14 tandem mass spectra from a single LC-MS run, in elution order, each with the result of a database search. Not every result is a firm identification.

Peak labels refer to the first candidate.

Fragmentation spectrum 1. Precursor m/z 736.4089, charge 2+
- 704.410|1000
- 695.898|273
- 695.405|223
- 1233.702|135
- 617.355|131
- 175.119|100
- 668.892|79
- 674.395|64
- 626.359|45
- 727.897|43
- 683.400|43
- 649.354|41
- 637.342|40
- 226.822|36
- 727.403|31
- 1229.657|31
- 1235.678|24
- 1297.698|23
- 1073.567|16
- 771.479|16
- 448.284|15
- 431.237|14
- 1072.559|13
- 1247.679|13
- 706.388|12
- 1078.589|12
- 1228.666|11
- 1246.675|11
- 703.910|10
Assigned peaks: y1 (175.12), y5 (637.34), b8 (1297.70), b8++ (649.35), b4-CH4SO (771.48), b8-CH4SO (1233.70), p-CH4SO++ (704.41), p-H2O++ (727.40), p-NH3++ (727.90)
Suggested sequence: [TMTpro]-M[Oxidation]NIRPLHDR [90%]
Modified residues: a TMTpro tag on the N-terminus and oxidation on M1
Calculated monoisotopic mass: 1470.8050 Da
Order taken from the database: M1-R4, P5-D8

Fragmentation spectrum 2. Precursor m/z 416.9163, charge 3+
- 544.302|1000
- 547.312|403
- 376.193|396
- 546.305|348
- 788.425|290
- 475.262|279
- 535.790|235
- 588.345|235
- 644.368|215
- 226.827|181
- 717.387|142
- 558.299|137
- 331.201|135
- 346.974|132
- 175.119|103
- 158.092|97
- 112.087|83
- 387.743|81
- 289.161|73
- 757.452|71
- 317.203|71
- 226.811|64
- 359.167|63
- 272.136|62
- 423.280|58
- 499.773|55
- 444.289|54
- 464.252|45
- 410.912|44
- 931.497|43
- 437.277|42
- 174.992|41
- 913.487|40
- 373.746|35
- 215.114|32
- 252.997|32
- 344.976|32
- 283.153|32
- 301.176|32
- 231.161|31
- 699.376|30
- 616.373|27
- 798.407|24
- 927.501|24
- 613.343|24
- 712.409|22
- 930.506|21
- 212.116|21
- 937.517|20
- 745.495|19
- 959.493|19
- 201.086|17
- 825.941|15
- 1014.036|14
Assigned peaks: y1 (175.12), y3 (289.16), y4 (376.19), y5 (475.26), y6 (588.35), y7 (717.39), y8 (788.43), b1++ (231.16), b3++ (331.20), b4++ (387.74), b5++ (437.28), y1-NH3 (158.09), y2-NH3 (215.11), y3-NH3 (272.14), y4-NH3 (359.17), y7-H2O (699.38), b3-NH3 (644.37), b4-NH3 (757.45), p-H2O+++ (410.91), int. AE (201.09), imm(R-NH3) (112.09)
Suggested sequence: [TMTpro]-RAELVSGGR [99%]
Modified residues: a TMTpro tag on the N-terminus
Calculated monoisotopic mass: 1247.7271 Da
Order taken from the database: none

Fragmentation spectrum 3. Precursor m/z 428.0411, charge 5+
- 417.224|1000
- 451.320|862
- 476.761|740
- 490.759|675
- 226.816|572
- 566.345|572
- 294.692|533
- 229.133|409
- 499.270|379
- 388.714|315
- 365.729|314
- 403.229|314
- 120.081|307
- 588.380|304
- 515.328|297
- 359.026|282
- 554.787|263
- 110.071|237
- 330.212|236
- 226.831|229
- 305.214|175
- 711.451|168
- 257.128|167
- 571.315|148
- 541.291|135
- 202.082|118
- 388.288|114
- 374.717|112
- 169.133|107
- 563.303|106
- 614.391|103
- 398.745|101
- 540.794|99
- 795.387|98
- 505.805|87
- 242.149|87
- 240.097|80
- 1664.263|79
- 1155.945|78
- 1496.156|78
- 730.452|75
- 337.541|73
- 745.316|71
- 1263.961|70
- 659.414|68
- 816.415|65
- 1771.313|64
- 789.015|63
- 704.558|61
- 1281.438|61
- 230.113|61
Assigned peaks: y1 (451.32), y2 (588.38), y2++ (294.69), y3 (659.41), y3++ (330.21), y4 (730.45), y4++ (365.73), b4++ (388.71), b5++ (417.22), b6++ (490.76), b7++ (554.79), b5-NH3 (816.42), int. AVA (242.15), imm(H) (110.07), imm(F) (120.08), tag ion (305.21)
Suggested sequence: [TMTpro]-ERGEGFQQAVAAHK[TMTpro] [99%]
Modified residues: a TMTpro tag on the N-terminus and a TMTpro tag on K14
Calculated monoisotopic mass: 2135.1733 Da
Order taken from the database: E1-E4, Q8-V10

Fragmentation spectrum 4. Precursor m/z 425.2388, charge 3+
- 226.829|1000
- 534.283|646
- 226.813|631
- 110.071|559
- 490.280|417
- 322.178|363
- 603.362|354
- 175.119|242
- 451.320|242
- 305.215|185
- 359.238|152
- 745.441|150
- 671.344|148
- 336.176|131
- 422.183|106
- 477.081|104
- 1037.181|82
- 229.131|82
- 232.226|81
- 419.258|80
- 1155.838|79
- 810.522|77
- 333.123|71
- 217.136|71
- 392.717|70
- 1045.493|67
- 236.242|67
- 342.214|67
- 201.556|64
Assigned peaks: y1 (175.12), y3 (359.24), y4 (490.28), y5 (603.36), b1 (419.26), b2 (534.28), b3 (671.34), b3++ (336.18), b4++ (392.72), y2-NH3 (229.13), y3-NH3 (342.21), imm(H) (110.07), tag ion (305.22)
Suggested sequence: [TMTpro]-NDHLMLAR [99%]
Modified residues: a TMTpro tag on the N-terminus
Calculated monoisotopic mass: 1272.6933 Da
Order taken from the database: L6-A7

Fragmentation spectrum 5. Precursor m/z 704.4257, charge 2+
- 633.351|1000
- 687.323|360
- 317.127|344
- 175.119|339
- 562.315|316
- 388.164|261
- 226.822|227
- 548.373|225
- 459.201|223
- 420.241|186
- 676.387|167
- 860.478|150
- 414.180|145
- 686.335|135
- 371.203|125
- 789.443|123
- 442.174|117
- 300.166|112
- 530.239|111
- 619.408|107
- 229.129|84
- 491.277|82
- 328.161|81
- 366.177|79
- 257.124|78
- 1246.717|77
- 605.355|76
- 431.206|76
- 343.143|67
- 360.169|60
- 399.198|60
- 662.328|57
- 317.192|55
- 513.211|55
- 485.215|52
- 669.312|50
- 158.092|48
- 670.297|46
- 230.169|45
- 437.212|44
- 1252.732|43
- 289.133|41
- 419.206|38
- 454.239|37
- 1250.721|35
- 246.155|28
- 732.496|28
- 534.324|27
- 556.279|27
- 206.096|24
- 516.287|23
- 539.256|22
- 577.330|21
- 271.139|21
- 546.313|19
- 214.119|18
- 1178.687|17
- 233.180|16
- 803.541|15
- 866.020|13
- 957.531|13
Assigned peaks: y2 (548.37), y3 (619.41), y4 (732.50), y5 (803.54), b1 (420.24), b5 (789.44), b6 (860.48), b7 (957.53), a3 (577.33)
Suggested sequence: [TMTpro]-DNAAIAPK[TMTpro] [90%]
Modified residues: a TMTpro tag on the N-terminus and a TMTpro tag on K8
Calculated monoisotopic mass: 1406.8379 Da
Order taken from the database: N2-A3

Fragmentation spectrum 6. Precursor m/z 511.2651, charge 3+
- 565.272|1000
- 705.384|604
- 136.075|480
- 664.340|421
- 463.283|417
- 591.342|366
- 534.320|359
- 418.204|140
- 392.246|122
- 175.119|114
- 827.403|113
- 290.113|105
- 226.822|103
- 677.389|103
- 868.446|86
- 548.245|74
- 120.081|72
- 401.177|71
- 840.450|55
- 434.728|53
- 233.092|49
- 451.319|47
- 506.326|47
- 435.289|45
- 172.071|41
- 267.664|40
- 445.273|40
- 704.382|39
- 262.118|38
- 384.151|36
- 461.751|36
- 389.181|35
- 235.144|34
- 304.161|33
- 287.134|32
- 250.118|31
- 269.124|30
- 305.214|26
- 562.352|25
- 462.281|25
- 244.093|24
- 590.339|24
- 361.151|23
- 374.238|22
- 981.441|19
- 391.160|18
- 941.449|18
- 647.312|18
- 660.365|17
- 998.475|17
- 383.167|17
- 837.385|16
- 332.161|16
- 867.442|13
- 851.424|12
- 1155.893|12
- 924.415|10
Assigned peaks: y1 (175.12), y2 (304.16), y3 (418.20), y4 (565.27), y5 (664.34), y6 (827.40), y7 (941.45), y8 (998.48), b1 (392.25), b2 (463.28), b3 (534.32), b4 (591.34), b5 (705.38), b6 (868.45), y2-NH3 (287.13), y3-NH3 (401.18), y4-NH3 (548.25), y5-NH3 (647.31), y7-NH3 (924.42), y8-NH3 (981.44), b2-H2O (445.27), b6-NH3 (851.42), a2 (435.29), a3 (506.33), a5 (677.39), a6 (840.45), int. GN (172.07), int. NE (244.09), int. FN (262.12), int. FNE (391.16), imm(F) (120.08), imm(Y) (136.08), tag ion (305.21)
Suggested sequence: [TMTpro]-SAAGNYVFNER [99%]
Modified residues: a TMTpro tag on the N-terminus
Calculated monoisotopic mass: 1530.7751 Da
Order taken from the database: none

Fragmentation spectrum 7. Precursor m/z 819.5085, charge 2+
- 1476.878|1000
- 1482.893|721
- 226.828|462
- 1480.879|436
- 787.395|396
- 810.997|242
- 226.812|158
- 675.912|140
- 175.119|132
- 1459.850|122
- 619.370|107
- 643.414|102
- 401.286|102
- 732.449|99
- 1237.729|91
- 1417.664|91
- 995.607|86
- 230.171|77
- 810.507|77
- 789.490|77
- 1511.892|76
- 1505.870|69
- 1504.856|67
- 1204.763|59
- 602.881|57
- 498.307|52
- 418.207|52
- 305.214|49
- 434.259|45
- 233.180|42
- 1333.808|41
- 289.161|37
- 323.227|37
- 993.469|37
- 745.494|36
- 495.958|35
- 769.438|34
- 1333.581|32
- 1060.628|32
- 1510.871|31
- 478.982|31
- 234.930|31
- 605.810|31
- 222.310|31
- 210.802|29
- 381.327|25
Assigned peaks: y1 (175.12), y3 (401.29), y5 (643.41), y7 (1204.76), y7++ (602.88), b1 (434.26), b3 (995.61), b5 (1237.73), b5++ (619.37), b6++ (675.91), b7++ (732.45), p-H2O++ (810.51), p-NH3++ (811.00), tag ion (305.21)
Suggested sequence: [TMTpro]-EK[TMTpro]ELELIR [95%]
Modified residues: a TMTpro tag on the N-terminus and a TMTpro tag on K2
Calculated monoisotopic mass: 1637.0009 Da
Order taken from the database: K2-E3, L4-E5

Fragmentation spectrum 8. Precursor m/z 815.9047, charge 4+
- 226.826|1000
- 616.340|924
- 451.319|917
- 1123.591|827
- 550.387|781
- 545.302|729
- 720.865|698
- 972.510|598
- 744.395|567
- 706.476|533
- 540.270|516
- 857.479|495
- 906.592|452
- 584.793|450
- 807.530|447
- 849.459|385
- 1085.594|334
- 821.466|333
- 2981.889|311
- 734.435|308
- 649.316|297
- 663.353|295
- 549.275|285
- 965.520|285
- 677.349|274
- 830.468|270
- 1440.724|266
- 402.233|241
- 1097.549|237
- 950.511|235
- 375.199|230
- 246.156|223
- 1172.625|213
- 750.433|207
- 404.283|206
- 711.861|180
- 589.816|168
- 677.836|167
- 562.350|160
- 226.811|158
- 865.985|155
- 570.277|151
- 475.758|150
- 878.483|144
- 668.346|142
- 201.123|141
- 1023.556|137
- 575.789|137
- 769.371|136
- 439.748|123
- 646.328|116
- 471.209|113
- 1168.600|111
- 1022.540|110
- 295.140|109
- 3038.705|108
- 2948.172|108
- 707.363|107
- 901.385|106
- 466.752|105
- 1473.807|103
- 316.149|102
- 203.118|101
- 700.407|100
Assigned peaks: y2 (246.16), y3 (375.20), y5 (545.30), y6 (616.34), y7 (744.40), y8 (857.48), y9 (972.51), y10 (1085.59), y11 (1172.63), b1 (404.28), b3 (562.35), b5 (750.43), b6 (821.47), b7 (878.48), b8 (965.52), b9 (1022.54), b13-CH4SO (1440.72), int. SLD (316.15)
Suggested sequence: [TMTpro]-VGTSTAGSGM[Oxidation]TFSPSQNGTSLDLQAGLEAR [99%]
Modified residues: a TMTpro tag on the N-terminus and oxidation on M10
Calculated monoisotopic mass: 3259.5951 Da
Order taken from the database: G2-T3, S4-T5, M10-T19, G26-L27, A29-R30
Apparently also in the isolation window: [TMTpro]-SQTLDTM[Oxidation]AEGSVVTGVVK[TMTpro], charge 3, m/z 816.12; its peaks: y1 (451.32), y2 (550.39), y4 (706.48), b4 (734.44), b5 (849.46), y6 (906.59), b6 (950.51), b7 (1097.55)

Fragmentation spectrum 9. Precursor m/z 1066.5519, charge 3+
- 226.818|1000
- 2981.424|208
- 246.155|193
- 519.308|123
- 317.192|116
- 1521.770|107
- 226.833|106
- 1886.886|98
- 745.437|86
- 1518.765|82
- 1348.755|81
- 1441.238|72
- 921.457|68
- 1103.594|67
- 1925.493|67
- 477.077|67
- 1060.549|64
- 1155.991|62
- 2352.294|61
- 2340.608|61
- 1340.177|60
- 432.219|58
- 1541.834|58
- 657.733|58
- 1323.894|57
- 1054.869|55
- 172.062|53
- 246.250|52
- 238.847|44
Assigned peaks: y2 (246.16), y3 (317.19), y4 (432.22), y10 (1348.76), y22++ (1340.18), b2 (519.31), b21++ (1441.24), p-H2O+++ (1060.55)
Suggested sequence: [TMTpro]-VDQLSNDVNAMRSDVQAAK[TMTpro]DDAAR [60%]

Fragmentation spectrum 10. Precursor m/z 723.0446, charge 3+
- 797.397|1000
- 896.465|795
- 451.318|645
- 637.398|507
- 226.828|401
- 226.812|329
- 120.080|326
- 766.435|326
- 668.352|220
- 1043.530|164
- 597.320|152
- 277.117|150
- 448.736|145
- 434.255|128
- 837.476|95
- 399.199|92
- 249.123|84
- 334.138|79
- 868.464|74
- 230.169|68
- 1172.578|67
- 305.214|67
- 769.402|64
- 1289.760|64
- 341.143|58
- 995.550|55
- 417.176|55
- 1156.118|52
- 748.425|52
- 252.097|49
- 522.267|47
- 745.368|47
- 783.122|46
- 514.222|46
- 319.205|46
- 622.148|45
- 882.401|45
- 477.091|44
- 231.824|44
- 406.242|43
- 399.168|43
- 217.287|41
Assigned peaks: y1 (451.32), y2 (637.40), y2++ (319.21), y3 (766.44), y4 (837.48), y6 (995.55), b1 (434.26), b2 (597.32), b3 (668.35), b4 (797.40), b5 (896.47), b6 (1043.53), b7 (1172.58), y3-H2O (748.43), a4 (769.40), int. FE-CO (249.12), int. FE (277.12), int. FEG (334.14), imm(F) (120.08), tag ion (305.21)
Suggested sequence: [TMTpro]-EYAEVFEGTAEWK[TMTpro] [99%]
Modified residues: a TMTpro tag on the N-terminus and a TMTpro tag on K13
Calculated monoisotopic mass: 2166.1130 Da
Order taken from the database: G8-T9

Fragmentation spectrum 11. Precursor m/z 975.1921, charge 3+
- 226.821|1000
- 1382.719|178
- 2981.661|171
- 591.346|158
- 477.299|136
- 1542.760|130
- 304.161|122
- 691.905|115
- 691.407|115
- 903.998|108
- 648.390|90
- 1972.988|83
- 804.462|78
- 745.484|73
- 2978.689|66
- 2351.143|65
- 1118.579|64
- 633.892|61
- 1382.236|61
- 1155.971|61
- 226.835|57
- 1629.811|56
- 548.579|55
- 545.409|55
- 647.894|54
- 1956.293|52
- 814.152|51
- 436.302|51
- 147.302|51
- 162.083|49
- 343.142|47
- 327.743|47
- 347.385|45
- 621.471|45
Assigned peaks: y2 (304.16), y13 (1542.76), y14 (1629.81), b3++ (477.30), b5++ (591.35), b6++ (647.89), b7++ (691.41), b11++ (904.00), b7++ 13C (691.91)
Suggested sequence: [TMTpro]-SEK[TMTpro]PMLSPQAELELLETDER [90%]
Modified residues: a TMTpro tag on the N-terminus and a TMTpro tag on K3
Calculated monoisotopic mass: 2922.5505 Da
Order taken from the database: S1-K3, P4-M5, P8-E11, L12-D18, E19-R20

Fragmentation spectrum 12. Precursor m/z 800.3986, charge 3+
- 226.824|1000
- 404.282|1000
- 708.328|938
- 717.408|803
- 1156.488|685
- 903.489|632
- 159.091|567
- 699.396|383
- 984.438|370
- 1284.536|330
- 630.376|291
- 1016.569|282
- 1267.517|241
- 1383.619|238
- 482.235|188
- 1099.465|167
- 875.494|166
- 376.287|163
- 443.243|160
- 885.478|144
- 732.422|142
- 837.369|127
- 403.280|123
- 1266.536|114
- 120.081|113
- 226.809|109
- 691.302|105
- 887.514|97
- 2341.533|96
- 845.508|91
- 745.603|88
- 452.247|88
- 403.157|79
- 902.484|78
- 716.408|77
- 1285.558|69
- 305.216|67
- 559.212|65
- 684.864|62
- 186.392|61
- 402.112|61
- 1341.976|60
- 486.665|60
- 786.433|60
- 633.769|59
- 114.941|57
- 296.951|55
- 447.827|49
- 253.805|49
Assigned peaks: y4 (482.24), y6 (708.33), y7 (837.37), y8 (984.44), y9 (1099.47), y10 (1156.49), y11 (1284.54), y12 (1383.62), b1 (404.28), b3 (630.38), b4 (717.41), b5 (903.49), b6 (1016.57), y6-NH3 (691.30), y11-H2O (1266.54), y11-NH3 (1267.52), y11-H2O++ (633.77), b4-H2O (699.40), b5-H2O (885.48), a1 (376.29), a5 (875.49), int. ESW (403.16), imm(F) (120.08), imm(W) (159.09), tag ion (305.22)
Suggested sequence: [TMTpro]-VPESWIVQGDFEPESGYR [99%]
Modified residues: a TMTpro tag on the N-terminus
Calculated monoisotopic mass: 2398.1766 Da
Order taken from the database: P2-E3, P13-E14, S15-R18

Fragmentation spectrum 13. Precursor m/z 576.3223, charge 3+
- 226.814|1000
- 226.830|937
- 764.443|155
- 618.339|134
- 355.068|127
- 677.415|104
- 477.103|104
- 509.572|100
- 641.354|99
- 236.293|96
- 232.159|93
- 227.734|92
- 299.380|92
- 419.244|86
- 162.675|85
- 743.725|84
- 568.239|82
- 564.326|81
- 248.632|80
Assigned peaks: y3 (419.24), y5 (618.34), b3 (564.33), b4 (677.42), b5 (764.44)
Suggested sequence: [TMTpro]-TGTLSMTIQAMLR [90%]
Modified residues: a TMTpro tag on the N-terminus
Calculated monoisotopic mass: 1725.9442 Da
Order taken from the database: T1-T3, M6-I8, Q9-A10, M11-R13

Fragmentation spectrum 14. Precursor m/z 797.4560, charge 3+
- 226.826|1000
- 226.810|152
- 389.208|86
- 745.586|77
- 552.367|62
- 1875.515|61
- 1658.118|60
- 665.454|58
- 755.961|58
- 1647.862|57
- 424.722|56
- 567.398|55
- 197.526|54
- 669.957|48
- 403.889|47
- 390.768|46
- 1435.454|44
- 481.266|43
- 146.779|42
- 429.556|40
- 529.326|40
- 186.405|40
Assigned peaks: y2 (552.37), y3 (665.45), y6-NH3++ (529.33)
Suggested sequence: [TMTpro]-DSAGAAALAGAVGYFVLTK[TMTpro] [60%]

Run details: Protein cleavage by trypsin. Mass spectrometer used: Orbitrap Fusion Lumos.